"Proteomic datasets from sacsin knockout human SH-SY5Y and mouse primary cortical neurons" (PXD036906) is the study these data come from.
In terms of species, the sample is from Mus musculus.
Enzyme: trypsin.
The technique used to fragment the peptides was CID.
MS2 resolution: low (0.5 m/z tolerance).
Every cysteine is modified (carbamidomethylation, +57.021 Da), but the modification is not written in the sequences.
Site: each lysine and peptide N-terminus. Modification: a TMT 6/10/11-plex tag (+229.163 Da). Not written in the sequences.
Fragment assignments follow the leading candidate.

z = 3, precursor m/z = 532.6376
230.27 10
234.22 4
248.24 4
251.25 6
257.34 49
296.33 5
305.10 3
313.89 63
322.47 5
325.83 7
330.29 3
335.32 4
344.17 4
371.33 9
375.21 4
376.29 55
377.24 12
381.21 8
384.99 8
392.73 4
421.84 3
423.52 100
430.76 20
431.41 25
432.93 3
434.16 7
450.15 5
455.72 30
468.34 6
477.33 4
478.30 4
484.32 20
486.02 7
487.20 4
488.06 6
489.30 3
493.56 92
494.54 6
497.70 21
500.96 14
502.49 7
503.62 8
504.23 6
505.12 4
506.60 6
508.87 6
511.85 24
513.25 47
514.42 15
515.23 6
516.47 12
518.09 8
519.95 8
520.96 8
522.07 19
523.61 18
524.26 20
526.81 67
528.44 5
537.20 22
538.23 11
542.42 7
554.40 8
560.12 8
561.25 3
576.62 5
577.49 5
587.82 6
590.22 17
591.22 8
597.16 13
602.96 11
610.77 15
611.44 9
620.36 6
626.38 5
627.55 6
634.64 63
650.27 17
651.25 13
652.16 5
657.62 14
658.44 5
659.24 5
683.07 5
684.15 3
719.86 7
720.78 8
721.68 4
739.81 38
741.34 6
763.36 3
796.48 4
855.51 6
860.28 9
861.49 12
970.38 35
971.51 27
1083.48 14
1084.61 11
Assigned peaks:
y1: 376.29
y2: 513.25
y2²⁺: 257.34
y3: 626.38
y3²⁺: 313.89
y4: 741.34
y4²⁺: 371.33
y6²⁺: 455.72
b3: 590.22
b6: 855.51
b7: 970.38
b8: 1083.48
b9²⁺: 610.77
p-H2O³⁺: 526.81
y1+i: 377.24
y2+i: 514.42
b3+i: 591.22
b7+i: 971.51
b8+i: 1084.61
Proposed peptides:
* LCSPPADLHK (0.99)
Mods: only the fixed ones | Explained intensity: 35% | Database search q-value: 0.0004 | From protein: Kelch repeat and BTB domain-containing protein 2 (Kbtbd2, G3X9X1) | Residues: 298-307 | Precursor neutral mass: 1594.891 Da